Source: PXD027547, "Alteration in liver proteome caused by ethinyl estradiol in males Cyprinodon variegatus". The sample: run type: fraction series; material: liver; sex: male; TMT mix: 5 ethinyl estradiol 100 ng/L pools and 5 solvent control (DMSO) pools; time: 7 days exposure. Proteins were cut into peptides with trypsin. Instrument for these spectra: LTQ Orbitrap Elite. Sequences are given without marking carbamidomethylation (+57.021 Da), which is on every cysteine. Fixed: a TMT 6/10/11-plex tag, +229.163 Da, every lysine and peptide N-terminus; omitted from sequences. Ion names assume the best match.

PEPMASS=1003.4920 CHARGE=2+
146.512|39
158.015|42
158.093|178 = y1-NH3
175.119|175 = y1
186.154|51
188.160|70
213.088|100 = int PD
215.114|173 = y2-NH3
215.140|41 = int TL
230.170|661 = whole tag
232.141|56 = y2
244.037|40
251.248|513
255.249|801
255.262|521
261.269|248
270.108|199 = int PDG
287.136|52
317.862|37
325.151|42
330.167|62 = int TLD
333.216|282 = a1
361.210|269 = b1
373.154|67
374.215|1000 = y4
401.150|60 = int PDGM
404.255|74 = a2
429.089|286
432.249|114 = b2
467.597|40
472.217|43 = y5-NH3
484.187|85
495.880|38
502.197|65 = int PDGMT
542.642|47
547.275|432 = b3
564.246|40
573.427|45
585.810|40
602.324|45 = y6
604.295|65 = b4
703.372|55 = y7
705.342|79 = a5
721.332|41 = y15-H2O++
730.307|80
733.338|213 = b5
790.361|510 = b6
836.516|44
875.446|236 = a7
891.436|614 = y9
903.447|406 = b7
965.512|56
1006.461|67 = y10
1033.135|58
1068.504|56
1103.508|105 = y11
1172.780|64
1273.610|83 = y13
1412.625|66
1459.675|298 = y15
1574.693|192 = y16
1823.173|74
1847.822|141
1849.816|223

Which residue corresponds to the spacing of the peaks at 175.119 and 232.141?
The match is glycine (G): gap 57.022, residue mass 57.021.

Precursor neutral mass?
In daltons, 2004.969, from (m/z − 1.00728) × 2.

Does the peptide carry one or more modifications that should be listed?
Nope.

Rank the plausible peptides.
{"MADGEGLPDGMTLDAAGR": "good, 90%"}